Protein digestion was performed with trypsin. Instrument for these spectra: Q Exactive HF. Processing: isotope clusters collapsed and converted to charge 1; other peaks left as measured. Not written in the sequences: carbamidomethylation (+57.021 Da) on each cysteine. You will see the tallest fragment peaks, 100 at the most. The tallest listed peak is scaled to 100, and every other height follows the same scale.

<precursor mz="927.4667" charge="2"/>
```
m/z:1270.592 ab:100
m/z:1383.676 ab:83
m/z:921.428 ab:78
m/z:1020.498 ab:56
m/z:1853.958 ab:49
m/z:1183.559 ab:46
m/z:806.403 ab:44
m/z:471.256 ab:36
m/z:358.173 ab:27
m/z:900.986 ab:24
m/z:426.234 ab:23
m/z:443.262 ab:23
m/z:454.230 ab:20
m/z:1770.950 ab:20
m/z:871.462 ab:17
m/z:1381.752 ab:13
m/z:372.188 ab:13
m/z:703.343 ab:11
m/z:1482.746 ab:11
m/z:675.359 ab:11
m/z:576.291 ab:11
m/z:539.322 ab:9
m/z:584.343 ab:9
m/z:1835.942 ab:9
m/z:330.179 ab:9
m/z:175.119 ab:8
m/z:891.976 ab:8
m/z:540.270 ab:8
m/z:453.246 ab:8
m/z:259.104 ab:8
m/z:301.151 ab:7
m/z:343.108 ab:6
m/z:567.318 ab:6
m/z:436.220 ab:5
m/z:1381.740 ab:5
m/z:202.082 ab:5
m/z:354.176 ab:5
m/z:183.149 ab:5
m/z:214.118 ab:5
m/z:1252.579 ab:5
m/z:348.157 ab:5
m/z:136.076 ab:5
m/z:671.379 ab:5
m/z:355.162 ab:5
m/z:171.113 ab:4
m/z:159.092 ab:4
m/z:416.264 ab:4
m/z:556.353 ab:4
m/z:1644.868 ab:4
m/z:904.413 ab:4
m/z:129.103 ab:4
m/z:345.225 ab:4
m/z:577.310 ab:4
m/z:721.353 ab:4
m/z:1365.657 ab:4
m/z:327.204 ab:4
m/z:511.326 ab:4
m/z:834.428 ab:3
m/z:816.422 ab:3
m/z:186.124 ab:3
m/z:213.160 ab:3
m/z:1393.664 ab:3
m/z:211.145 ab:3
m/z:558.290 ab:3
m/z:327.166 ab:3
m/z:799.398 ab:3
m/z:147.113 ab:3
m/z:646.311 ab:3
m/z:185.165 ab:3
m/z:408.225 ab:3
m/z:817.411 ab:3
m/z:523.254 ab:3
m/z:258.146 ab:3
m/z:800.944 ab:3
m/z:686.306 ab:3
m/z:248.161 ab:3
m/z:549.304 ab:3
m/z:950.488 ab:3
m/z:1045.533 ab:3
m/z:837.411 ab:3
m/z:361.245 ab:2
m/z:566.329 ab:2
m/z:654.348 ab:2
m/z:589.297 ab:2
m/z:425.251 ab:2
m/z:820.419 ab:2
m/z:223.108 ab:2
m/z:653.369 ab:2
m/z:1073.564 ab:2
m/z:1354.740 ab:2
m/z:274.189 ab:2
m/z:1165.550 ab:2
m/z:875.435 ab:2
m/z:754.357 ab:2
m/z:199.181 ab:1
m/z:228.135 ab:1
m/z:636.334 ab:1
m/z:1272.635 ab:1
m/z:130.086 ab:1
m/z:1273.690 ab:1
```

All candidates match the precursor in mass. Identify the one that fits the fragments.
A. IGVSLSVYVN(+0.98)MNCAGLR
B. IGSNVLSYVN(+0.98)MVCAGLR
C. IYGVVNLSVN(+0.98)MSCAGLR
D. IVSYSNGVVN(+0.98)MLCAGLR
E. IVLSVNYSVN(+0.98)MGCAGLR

Chosen: B (IGSNVLSYVN(+0.98)MVCAGLR). The number of matched b and y ions is 5 for A, 18 for B, 4 for C, 8 for D and 5 for E.

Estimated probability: 0.99
Peak assignments: 175.119 -> y(1); 345.225 -> y(3); 416.264 -> y(4); 576.291 -> y(5); 675.359 -> y(6); 806.403 -> y(7); 921.428 -> y(8); 1020.498 -> y(9); 1183.559 -> y(10); 1270.592 -> y(11); 1383.676 -> y(12); 1482.746 -> y(13); 171.113 -> b(2); 258.146 -> b(3); 372.188 -> b(4); 471.256 -> b(5); 584.343 -> b(6); 671.379 -> b(7); 1252.579 -> y(11)-H2O; 1365.657 -> y(12)-H2O; 354.176 -> b(4)-H2O; 355.162 -> b(4)-NH3; 453.246 -> b(5)-H2O; 454.230 -> b(5)-NH3; 566.329 -> b(6)-H2O; 567.318 -> b(6)-NH3; 653.369 -> b(7)-H2O; 654.348 -> b(7)-NH3; 816.422 -> b(8)-H2O; 817.411 -> b(8)-NH3; 443.262 -> a(5); 185.165 -> VL-CO internal; 186.124 -> NV-CO internal; 202.082 -> SN internal; 213.160 -> VL internal; 214.118 -> NV internal; 259.104 -> GSN internal; 301.151 -> SNV internal; 327.204 -> NVL internal; 358.173 -> GSNV internal; 136.076 -> imm(Y)